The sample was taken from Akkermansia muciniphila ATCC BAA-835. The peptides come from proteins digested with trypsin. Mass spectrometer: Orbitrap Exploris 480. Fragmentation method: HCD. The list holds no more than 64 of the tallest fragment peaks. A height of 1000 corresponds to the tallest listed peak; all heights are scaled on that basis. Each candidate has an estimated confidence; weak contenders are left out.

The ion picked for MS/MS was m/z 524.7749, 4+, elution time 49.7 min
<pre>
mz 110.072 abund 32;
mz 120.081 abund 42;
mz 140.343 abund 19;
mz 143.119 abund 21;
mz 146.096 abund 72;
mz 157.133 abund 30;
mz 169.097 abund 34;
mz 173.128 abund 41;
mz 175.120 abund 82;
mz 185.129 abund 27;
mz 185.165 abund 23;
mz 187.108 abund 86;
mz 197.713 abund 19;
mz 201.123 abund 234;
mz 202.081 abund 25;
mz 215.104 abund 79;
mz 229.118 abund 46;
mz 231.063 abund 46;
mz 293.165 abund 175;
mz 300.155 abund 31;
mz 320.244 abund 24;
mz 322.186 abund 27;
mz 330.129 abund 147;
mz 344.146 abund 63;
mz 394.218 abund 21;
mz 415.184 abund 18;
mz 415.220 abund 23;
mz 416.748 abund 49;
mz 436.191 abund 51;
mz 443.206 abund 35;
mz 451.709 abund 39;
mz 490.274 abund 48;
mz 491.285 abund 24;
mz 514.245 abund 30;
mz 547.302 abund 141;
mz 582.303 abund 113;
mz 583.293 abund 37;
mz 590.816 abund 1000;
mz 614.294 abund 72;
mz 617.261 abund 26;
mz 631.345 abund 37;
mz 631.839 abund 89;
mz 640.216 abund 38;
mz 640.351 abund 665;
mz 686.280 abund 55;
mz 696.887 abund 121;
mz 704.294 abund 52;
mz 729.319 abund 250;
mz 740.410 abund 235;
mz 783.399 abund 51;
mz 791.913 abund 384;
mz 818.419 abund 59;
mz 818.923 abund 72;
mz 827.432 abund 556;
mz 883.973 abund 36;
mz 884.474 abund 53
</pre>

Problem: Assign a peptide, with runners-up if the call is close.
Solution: VDDIACSLVSNFMEKLRR
Chance of being right: 0.99

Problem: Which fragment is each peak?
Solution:
imm. F: 120.08
internal IA-CO: 157.13
internal SL-CO: 173.13
y1: 175.12
internal IA: 185.13
a2: 187.11
internal SL: 201.12
internal SN: 202.08
b2: 215.10
internal DI: 229.12
internal DD: 231.06
internal DIA: 300.16
b3: 330.13
internal DDI: 344.15
y9^3: 394.22
internal DDIA: 415.18
a4: 415.22
y6^2: 416.75
b4: 443.21
y7^2: 490.27
b5: 514.25
y8^2: 547.30
y9-NH3^2: 582.30
y9^2: 590.82
b6: 617.26
y10-H2O^2: 631.35
y10-NH3^2: 631.84
y10^2: 640.35
b7-H2O: 686.28
y11^2: 696.89
b7: 704.29
y12^2: 740.41
y13-NH3^2: 783.40
y13^2: 791.91
y14-H2O^2: 818.42
y14-NH3^2: 818.92
y14^2: 827.43
y15^2: 883.97
y15^2 iso1: 884.47

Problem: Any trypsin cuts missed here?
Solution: 2, after K15 and R17.

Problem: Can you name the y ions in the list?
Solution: y1, y6, y7, y8, y9, y10, y11, y12, y13, y14 and y15.

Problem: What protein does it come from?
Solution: Formate acetyltransferase (Amuc_1543, B2ULH7), residues 575 to 592.

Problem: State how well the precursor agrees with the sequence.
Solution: The m/z should be 524.7711 in theory, so the error is +7.2 ppm.